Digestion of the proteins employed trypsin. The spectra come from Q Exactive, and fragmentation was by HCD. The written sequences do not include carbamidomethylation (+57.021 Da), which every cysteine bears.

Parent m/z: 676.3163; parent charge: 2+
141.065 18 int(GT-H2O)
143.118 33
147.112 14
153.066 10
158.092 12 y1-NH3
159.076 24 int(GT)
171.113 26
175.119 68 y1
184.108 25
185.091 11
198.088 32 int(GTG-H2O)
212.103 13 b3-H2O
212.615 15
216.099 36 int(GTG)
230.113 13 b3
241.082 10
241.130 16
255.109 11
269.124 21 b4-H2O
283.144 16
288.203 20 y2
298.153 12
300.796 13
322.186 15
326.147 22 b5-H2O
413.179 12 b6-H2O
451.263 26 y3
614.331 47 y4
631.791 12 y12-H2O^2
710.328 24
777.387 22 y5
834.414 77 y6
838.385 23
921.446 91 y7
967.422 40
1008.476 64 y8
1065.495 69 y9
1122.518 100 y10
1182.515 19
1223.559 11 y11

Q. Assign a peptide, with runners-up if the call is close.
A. AGTGGSSGYYYLR
Conf.: very strong, 99%
Alternative assignments: none
Likely co-fragmented peptide: GISQEQMQEFR [z=2] - 171.113: b2 | 322.186: y2 | 710.328: y5 | 838.385: y6 | 967.422: y7 | 1182.515: y9